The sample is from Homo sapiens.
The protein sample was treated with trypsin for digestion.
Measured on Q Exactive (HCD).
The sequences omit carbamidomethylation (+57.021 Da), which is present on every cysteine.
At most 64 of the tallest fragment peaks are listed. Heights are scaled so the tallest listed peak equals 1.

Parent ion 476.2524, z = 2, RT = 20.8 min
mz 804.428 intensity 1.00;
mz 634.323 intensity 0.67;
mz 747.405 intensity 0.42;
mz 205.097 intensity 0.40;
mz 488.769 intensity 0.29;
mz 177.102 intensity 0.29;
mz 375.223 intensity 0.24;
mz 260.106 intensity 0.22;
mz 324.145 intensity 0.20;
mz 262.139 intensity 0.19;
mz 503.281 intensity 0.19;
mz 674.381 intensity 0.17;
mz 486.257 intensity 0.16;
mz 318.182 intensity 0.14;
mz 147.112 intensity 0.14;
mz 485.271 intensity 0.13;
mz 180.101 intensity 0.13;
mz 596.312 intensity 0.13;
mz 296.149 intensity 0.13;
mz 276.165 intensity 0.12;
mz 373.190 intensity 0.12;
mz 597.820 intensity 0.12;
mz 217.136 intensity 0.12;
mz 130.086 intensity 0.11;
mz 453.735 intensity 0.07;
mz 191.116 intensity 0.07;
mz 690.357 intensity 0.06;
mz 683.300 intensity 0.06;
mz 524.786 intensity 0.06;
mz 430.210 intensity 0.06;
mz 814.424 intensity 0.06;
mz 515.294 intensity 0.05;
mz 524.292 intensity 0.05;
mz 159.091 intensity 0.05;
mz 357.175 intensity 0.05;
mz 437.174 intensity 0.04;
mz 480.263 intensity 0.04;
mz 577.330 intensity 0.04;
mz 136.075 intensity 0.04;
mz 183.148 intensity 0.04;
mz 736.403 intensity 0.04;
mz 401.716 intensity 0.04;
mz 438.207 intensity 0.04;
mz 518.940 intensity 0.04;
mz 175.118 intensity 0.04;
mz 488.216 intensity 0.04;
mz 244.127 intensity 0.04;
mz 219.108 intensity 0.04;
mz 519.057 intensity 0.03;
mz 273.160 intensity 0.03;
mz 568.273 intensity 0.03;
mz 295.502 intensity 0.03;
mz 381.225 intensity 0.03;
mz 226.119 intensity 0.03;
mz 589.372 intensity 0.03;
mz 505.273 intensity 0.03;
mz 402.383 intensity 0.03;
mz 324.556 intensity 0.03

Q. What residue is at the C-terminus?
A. Residue: lysine (K).

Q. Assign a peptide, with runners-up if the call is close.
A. FGLMQLDK
Estimated probability: 0.99

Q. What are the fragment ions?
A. 130.086: y1-17 | 147.112: y1 | 177.102: a2 | 205.097: b2 | 244.127: y2-18 | 260.106: internal-MQ | 262.139: y2 | 318.182: b3 | 357.175: internal-QLD | 373.190: internal-LMQ | 375.223: y3 | 430.210: internal-GLMQ | 485.271: y4-18 | 486.257: y4-17 | 488.216: internal-MQLD | 503.281: y4 | 634.323: y5 | 690.357: b6 | 747.405: y6 | 804.428: y7

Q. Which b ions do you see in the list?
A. b2, b3 and b6.